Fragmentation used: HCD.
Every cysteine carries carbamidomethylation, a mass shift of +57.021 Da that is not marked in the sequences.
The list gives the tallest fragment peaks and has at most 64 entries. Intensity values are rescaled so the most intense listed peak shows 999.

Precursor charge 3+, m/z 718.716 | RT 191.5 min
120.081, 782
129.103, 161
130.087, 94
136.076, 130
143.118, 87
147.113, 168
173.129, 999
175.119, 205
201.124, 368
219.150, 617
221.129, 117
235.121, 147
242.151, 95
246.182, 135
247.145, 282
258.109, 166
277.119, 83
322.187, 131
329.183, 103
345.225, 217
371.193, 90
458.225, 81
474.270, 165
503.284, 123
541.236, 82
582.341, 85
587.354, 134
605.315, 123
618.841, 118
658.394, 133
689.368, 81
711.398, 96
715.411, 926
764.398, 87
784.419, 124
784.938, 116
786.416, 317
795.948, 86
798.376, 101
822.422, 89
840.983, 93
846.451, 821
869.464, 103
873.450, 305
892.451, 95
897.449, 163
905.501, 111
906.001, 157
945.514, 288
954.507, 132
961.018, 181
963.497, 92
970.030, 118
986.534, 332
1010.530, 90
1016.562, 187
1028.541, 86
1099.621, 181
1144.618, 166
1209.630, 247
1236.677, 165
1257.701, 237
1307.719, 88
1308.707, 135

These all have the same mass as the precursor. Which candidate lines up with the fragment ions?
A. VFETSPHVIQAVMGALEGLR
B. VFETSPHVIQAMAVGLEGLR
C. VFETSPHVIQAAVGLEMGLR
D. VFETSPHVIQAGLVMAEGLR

A - VFETSPHVIQAVMGALEGLR.

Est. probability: 99%
Fragment assignments: 715.411 -> y7, 846.451 -> y8, 120.081 -> imm(F), 219.150 -> a2, 945.514 -> y9, 247.145 -> b2, 1209.630 -> b11, 1257.701 -> y12, 345.225 -> y3, 175.119 -> y1, 1016.562 -> y10, 1144.618 -> y11, 474.270 -> y4, 897.449 -> b8, 235.121 -> int(PH), 1308.707 -> b12, 587.354 -> y5, 658.394 -> y6, 954.507 -> y18++, 605.315 -> b11++, 798.376 -> b7, 242.151 -> int(IQ), 1010.530 -> b9, 371.193 -> int(GALE), 795.948 -> y15++, 277.119 -> int(FE)